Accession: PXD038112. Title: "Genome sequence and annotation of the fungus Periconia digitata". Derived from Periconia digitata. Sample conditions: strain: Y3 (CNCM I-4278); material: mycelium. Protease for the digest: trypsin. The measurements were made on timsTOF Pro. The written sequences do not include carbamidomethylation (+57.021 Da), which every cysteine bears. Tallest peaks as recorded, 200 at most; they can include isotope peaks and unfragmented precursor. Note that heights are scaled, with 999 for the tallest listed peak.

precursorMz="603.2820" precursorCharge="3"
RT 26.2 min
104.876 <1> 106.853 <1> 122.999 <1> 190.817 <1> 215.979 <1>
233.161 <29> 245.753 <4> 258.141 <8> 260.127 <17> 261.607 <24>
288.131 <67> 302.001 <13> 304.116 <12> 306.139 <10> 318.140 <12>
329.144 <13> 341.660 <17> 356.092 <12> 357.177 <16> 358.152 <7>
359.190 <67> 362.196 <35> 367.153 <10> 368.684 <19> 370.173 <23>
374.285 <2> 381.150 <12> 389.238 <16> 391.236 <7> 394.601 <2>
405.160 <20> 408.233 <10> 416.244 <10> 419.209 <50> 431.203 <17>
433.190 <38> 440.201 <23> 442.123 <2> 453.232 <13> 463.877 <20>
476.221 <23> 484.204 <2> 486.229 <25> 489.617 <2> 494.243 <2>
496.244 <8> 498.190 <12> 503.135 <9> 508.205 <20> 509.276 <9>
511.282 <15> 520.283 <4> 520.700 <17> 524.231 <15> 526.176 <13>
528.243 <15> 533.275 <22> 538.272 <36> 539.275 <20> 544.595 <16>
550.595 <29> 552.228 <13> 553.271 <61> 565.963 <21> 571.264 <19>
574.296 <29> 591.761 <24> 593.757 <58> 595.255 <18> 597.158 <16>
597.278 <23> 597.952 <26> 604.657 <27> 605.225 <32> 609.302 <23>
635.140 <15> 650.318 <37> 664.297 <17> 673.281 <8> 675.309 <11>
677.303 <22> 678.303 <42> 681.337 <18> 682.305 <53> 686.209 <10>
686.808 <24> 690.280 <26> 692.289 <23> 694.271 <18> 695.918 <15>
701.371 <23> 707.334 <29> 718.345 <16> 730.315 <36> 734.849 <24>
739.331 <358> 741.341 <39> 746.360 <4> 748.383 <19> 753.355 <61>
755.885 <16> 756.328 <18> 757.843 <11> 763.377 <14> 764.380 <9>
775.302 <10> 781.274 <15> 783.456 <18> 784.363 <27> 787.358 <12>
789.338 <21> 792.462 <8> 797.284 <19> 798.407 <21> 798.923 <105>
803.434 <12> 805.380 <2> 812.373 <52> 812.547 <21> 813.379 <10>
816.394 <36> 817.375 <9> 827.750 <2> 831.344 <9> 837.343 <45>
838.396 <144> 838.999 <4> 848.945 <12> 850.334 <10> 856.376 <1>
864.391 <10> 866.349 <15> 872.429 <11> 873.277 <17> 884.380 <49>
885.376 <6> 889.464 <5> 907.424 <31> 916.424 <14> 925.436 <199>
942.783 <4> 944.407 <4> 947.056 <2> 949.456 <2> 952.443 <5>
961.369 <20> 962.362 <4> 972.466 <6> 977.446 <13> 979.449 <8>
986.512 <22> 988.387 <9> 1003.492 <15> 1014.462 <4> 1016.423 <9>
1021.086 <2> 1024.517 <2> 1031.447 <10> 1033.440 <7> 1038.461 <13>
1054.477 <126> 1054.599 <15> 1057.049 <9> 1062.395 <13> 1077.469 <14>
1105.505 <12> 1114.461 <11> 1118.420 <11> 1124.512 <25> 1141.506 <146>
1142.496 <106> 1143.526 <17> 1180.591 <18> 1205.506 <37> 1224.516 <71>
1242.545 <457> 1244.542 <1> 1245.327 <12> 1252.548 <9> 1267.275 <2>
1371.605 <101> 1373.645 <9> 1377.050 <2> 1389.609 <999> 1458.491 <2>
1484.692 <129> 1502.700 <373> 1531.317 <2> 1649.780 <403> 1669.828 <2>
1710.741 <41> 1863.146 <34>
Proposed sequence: GTFLFTSESVGEGHPDK (0.99)
PTMs: none; Chemical formula: C80H118N20O28; Theoretical neutral mass: 1806.8424 Da; Precursor error: -10.1 ppm; Explained intensity: 59%; Cleavages seen: 13 of 16; Protein: S-adenosylmethionine synthase (PDIGIT_LOCUS8269, A0A9W4UFV8); Location: 12-28; Species: Periconia digitata; Precursor neutral mass: 1806.824 Da; Residues whose order the peaks leave open: G1-T2, P15-K17
Interpreted peaks: 288.131 [b3-H2O] | 306.139 [b3] | 341.660 [y6++] | 359.190 [y3] | 370.173 [y7++] | 381.150 [int(GEGH)] | 405.160 [int(TSES)] | 496.244 [y4] | 509.276 [int(TFLF)] | 550.595 [y15+++] | 553.271 [y5] | 571.264 [y11++] | 597.278 [precursor-H2O+++] | 664.297 [y6-H2O] | 682.305 [y6] | 686.808 [y13-NH3++] | 739.331 [y7] | 816.394 [y15-H2O++] | 838.396 [y8] | 907.424 [y9-H2O] | 925.436 [y9] | 952.443 [b9-H2O] | 1054.477 [y10] | 1141.506 [y11] | 1242.545 [y12] | 1371.605 [y13-H2O] | 1389.609 [y13] | 1484.692 [y14-H2O] | 1502.700 [y14] | 1649.780 [y15]